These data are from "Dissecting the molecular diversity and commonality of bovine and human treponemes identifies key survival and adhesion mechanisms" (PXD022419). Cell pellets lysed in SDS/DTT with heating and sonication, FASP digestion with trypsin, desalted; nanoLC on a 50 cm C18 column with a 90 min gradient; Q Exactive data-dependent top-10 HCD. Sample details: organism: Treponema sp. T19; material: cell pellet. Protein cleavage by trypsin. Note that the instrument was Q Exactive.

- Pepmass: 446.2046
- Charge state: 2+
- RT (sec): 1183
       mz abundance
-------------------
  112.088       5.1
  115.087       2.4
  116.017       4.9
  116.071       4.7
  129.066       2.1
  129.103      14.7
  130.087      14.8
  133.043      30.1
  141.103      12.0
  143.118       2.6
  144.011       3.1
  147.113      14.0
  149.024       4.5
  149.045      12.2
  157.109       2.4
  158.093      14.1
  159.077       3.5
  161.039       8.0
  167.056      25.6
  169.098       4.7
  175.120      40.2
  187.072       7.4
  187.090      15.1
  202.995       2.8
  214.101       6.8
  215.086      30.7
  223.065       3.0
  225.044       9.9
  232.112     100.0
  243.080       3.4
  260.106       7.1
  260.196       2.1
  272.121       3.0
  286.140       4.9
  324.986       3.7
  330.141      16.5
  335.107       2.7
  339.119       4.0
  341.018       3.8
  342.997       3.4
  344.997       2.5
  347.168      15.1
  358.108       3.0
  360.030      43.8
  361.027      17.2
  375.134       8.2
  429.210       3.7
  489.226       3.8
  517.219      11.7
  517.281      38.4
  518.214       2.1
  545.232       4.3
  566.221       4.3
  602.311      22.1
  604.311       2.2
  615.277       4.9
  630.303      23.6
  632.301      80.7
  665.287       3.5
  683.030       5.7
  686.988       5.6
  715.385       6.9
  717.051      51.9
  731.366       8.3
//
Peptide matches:
1. C(+57.02)VDLNDR - probable, 95%
Mods: carbamidomethylation on C1 | Calculated mass: 890.3916 Da | Neutral mass: 890.395 Da
Fragment ions: 175.120: y1; 517.281: y4; 632.301: y5; 731.366: y6; 260.106: b2; 375.134: b3; 157.109: y1-H2O; 158.093: y1-NH3; 615.277: y5-NH3; 133.043: a1; 232.112: a2; 112.088: imm. R-NH3